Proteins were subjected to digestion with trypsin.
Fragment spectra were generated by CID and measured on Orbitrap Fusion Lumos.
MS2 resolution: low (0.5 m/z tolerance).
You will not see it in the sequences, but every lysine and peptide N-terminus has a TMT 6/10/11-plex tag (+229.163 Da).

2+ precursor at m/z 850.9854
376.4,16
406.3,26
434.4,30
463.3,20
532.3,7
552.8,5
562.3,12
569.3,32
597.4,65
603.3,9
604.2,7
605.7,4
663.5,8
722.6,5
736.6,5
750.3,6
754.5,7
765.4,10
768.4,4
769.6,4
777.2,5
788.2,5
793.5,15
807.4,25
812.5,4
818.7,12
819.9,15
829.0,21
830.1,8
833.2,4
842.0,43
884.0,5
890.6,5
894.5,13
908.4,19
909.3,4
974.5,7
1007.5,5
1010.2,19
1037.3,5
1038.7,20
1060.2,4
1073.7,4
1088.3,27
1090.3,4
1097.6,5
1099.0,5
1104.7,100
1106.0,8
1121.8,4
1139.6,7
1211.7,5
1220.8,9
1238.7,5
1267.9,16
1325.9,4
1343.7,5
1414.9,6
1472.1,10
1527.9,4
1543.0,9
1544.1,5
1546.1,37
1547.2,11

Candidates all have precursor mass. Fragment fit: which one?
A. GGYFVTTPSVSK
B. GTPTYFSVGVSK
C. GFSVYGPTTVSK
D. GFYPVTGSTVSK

Answer: D, GFYPVTGSTVSK.

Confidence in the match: very strong
What each peak is: 376.4 [y1+] | 406.3 [a2+] | 434.4 [b2+] | 463.3 [y2+] | 552.8 [y9++] | 562.3 [y3+] | 569.3 [a3+] | 597.4 [b3+] | 663.5 [y4+] | 750.3 [y5+] | 765.4 [a5+] | 793.5 [b5+] | 807.4 [y6+] | 842.0 [precursor-H2O++] | 890.6 [y7-H2O+] | 894.5 [b6+] | 908.4 [y7+] | 909.3 [y7+ isotope] | 1007.5 [y8+] | 1038.7 [b8+] | 1104.7 [y9+] | 1139.6 [b9+] | 1220.8 [b10-H2O+] | 1238.7 [b10+] | 1267.9 [y10+] | 1325.9 [b11+] | 1414.9 [y11+]